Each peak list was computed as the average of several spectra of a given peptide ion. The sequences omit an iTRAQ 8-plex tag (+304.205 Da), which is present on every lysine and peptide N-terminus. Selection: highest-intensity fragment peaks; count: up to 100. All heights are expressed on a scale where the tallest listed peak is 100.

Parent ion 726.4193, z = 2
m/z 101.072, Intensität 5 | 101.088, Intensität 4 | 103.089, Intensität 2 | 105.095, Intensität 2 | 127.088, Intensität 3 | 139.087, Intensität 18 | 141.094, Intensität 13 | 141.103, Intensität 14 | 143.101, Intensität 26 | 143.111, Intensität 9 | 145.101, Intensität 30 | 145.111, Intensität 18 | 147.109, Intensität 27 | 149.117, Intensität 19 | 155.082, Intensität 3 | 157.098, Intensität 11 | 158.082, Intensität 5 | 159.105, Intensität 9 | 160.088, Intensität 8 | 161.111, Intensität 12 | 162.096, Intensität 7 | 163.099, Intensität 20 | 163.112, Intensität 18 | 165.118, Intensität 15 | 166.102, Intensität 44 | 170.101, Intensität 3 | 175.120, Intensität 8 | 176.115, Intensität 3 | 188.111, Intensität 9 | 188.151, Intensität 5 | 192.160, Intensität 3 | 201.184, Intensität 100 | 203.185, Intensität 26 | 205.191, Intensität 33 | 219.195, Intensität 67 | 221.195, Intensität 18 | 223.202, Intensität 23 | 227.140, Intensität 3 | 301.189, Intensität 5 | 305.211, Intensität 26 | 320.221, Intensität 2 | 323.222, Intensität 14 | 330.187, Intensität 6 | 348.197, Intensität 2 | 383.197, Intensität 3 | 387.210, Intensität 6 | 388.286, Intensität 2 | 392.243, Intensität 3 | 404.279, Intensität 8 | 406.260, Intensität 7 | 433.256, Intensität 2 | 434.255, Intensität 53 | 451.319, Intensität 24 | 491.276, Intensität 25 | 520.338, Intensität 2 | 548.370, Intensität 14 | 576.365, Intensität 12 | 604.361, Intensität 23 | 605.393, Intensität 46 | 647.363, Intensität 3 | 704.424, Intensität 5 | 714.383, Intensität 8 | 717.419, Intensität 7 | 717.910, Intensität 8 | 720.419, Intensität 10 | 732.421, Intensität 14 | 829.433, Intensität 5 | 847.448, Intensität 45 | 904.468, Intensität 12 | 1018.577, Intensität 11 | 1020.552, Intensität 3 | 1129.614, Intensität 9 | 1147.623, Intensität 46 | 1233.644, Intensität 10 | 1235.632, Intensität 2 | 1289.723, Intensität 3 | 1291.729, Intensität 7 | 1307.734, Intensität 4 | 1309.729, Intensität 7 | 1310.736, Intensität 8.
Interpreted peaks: 434.26 = b1 | 605.39 = y3 | 847.45 = b5 | 305.21 = whole tag | 491.28 = b2 | 451.32 = y1 | 604.36 = b3 | 548.37 = y2 | 732.42 = b4 | 576.37 = a3 | 904.47 = b6 | 1018.58 = y7 | 720.42 = y4 | 717.91 = prec-NH3^2 | 406.26 = a1 | 717.42 = prec-H2O^2 | 704.42 = a4 | 829.43 = b5-H2O | 101.07 = Q immonium
Interpretation: EGLQDGPK - near certain
Modified residues: only the fixed ones | Molecular formula: C49[13C]14H106N16[15N]2O20 | Theoretical neutral mass: 1450.8241 Da | Cleavages seen: 7 of 7 | Protein's organism: Escherichia coli

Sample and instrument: Source organism: Escherichia coli. The experiment used HCD for fragmentation.